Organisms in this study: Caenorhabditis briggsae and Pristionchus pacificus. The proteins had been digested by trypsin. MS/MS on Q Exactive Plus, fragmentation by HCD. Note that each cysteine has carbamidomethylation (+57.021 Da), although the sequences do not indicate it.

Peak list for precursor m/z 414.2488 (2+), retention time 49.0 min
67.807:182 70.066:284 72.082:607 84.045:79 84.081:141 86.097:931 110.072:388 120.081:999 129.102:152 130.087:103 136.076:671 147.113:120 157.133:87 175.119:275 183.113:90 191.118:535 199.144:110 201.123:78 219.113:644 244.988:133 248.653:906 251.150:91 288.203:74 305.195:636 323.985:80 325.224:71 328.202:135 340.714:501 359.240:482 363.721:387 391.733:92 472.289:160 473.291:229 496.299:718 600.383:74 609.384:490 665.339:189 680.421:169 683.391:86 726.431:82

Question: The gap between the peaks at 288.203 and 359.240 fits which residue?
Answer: Delta = 71.037; match: alanine (A) (residue mass 71.037).

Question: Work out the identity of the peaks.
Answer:
- 175.119: y1
- 288.203: y2
- 359.240: y3
- 496.299: y4
- 248.653: y4++
- 609.384: y5
- 305.195: y5++
- 680.421: y6
- 340.714: y6++
- 219.113: b2
- 191.118: a2
- 251.150: int(LH)
- 86.097: immonium L/I
- 110.072: immonium H
- 120.081: immonium F

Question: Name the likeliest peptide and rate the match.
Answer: FALHALR [confident, 99%]

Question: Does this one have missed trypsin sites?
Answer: No site was missed.

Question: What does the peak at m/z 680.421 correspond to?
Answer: m/z 680.421 is identified as y6, representing the last 6 residues (ALHALR), charge 1+.

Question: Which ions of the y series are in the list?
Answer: y1, y2, y3, y4, y5 and y6.